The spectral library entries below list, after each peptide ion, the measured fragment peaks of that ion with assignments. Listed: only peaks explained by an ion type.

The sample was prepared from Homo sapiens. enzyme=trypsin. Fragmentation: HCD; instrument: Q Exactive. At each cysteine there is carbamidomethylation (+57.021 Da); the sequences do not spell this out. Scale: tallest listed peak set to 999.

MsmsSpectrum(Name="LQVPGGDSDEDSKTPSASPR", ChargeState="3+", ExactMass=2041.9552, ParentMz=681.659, Mz=np.array([155.081, 175.119, 214.154, 225.123, 242.149, 272.171, 307.666, 327.129, 341.218, 359.203, 517.271, 529.189, 568.253, 614.324, 688.816, 715.372, 746.328, 774.841, 803.350, 843.466, 851.877, 892.405, 901.411, 930.497, 1045.525, 1174.563, 1376.632, 1605.698]), relInt=np.array([22, 41, 27, 109, 826, 28, 20, 58, 122, 29, 19, 63, 61, 273, 46, 130, 25, 43, 103, 35, 999, 24, 143, 120, 52, 70, 39, 22]), ann=["internal PG", "y1", "a2", "b2-NH3", "b2", "y2", "y6++", "internal PGGD", "b3", "y3", "y5", "internal PGGDSD", "y17+++", "y6", "y13++", "y7", "y14++", "y15++", "y16++", "y8", "y17++", "y18-H2O++", "y18++", "y9", "y10", "y11", "y13", "y16"])
ID confidence: 0.99

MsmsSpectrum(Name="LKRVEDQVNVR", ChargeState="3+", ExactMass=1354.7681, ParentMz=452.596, Mz=np.array([101.071, 102.055, 112.087, 158.092, 175.119, 186.123, 214.118, 257.160, 274.187, 304.697, 362.210, 371.203, 371.216, 388.230, 398.287, 426.239, 426.731, 435.244, 446.920, 487.297, 500.246, 513.311, 549.286, 557.800, 598.329, 612.843, 613.336, 615.356, 621.848, 626.397, 741.424, 869.483]), relInt=np.array([422, 93, 69, 123, 580, 69, 125, 88, 178, 32, 55, 121, 151, 897, 81, 65, 63, 140, 220, 747, 163, 111, 172, 434, 602, 77, 386, 345, 999, 160, 322, 287]), ann=["Imm-Q", "Imm-E", "Imm-R-NH3", "y1-NH3", "y1", "internal VN-CO", "internal VN", "y2-NH3", "y2", "b5-H2O++", "b6-H2O++", "y3-NH3", "b6++", "y3", "b3", "b7-H2O++", "b7-NH3++", "b7++", "p-NH3+++", "y4", "internal RVED", "internal KRVE", "y9-NH3++", "y9++", "y5-NH3", "y10-H2O++", "y10-NH3++", "y5", "y10++", "b5", "b6", "b7"])
ID confidence: 0.99

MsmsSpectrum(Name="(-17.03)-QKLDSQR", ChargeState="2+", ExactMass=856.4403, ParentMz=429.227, Mz=np.array([101.071, 101.107, 112.087, 158.092, 175.119, 216.098, 222.124, 223.107, 240.134, 286.151, 303.177, 325.223, 335.207, 353.218, 373.182, 373.712, 390.209, 420.221, 420.717, 468.244, 487.226, 488.210, 505.235, 600.311, 601.296, 618.319]), relInt=np.array([14, 14, 38, 34, 240, 19, 181, 43, 584, 35, 66, 55, 255, 247, 39, 34, 722, 84, 47, 98, 52, 49, 954, 38, 39, 999]), ann=["Imm-Q", "Imm-K", "Imm-R-NH3", "y1-NH3", "y1", "internal SQ", "b2-H2O", "b2-NH3", "b2", "y2-NH3", "y2", "a3", "b3-H2O", "b3", "y3-NH3", "y6++", "y3", "p-H2O++", "p-NH3++", "b4", "y4-H2O", "y4-NH3", "y4", "y5-H2O", "y5-NH3", "y5"])
ID confidence: 0.99

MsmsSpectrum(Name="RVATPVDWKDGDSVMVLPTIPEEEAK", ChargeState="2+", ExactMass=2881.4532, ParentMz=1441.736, Mz=np.array([129.102, 147.113, 181.097, 199.108, 218.150, 227.102, 256.176, 294.181, 312.191, 327.214, 329.181, 347.192, 356.145, 428.261, 458.224, 476.235, 485.187, 556.224, 624.382, 667.328, 684.318, 702.328, 722.381, 739.407, 815.413, 869.933, 878.936, 916.460, 925.488, 935.478, 995.504, 1013.512, 1025.524, 1034.528, 1053.583, 1082.065, 1091.070, 1108.590, 1126.597, 1168.609, 1225.665, 1268.642, 1333.157, 1340.658, 1356.706, 1368.681, 1432.727, 1526.759, 1542.808, 1657.801, 1696.830, 1714.856, 1728.874, 1756.868, 1841.959, 1851.936, 1869.953, 2144.060, 2153.148, 2181.140]), relInt=np.array([16, 12, 11, 12, 18, 21, 15, 19, 14, 22, 20, 27, 35, 66, 16, 75, 76, 73, 44, 15, 50, 999, 15, 554, 77, 12, 21, 19, 35, 43, 37, 627, 33, 33, 46, 30, 38, 12, 161, 233, 34, 12, 25, 139, 36, 19, 75, 30, 66, 28, 11, 68, 20, 84, 40, 16, 220, 48, 31, 94]), ann=["y1-H2O", "y1", "internal TP-H2O", "internal TP", "y2", "internal PE", "b2", "internal LPT-H2O", "internal LPT", "b3", "y3-H2O", "y3", "internal PEE", "b4", "y4-H2O", "y4", "internal PEEE", "internal PEEEA", "b6", "internal PTIPEE", "y6-H2O", "y6", "b7-NH3", "b7", "y7", "b16-H2O++", "b16++", "y8", "b8", "b17++", "y9-H2O", "y9", "b19-H2O++", "b19++", "b9", "b20-H2O++", "b20++", "y10-H2O", "y10", "b10", "y11", "b23++", "b24++", "b12", "y12", "b25++", "p-H2O++", "b14", "y14", "b15", "y16-H2O", "y16", "a16", "b16", "a17", "b17-H2O", "b17", "y19", "a20", "b20"])
ID confidence: 0.99

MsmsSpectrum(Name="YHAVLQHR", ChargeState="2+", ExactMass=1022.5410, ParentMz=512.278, Mz=np.array([101.071, 110.071, 112.087, 136.076, 175.119, 181.108, 209.103, 273.134, 295.151, 301.129, 312.177, 354.155, 372.166, 430.745, 440.236, 471.234, 536.294, 553.319, 652.387, 706.399, 723.424, 860.482]), relInt=np.array([11, 306, 11, 201, 141, 32, 90, 185, 38, 598, 27, 12, 170, 311, 40, 26, 11, 156, 321, 61, 999, 15]), ann=["Imm-Q", "Imm-H", "Imm-R-NH3", "Imm-Y", "y1", "internal HA-CO", "internal HA", "a2", "y2-NH3", "b2", "y2", "b3-H2O", "b3", "y7++", "y3", "b4", "y4-NH3", "y4", "y5", "y6-NH3", "y6", "y7"])
ID confidence: 0.99

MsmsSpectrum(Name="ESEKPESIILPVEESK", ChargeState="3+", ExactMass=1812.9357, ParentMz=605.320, Mz=np.array([102.055, 129.102, 130.086, 147.112, 234.145, 326.170, 344.679, 427.217, 455.212, 474.219, 492.228, 540.300, 542.243, 591.296, 682.306, 688.349, 769.333, 787.344, 801.433, 882.417, 900.428, 914.518, 995.509, 1013.510]), relInt=np.array([63, 253, 36, 41, 78, 66, 228, 81, 143, 69, 127, 44, 41, 99, 36, 999, 125, 105, 207, 199, 285, 76, 110, 142]), ann=["a1", "y1-H2O", "y1-NH3", "y1", "y2", "internal PVE", "y6++", "internal PESI", "internal PVEE", "b4", "y4", "internal PESII", "internal PVEES", "y5", "b6-H2O", "y6", "b7-H2O", "b7", "y7", "b8-H2O", "b8", "y8", "b9-H2O", "b9"])
ID confidence: 0.99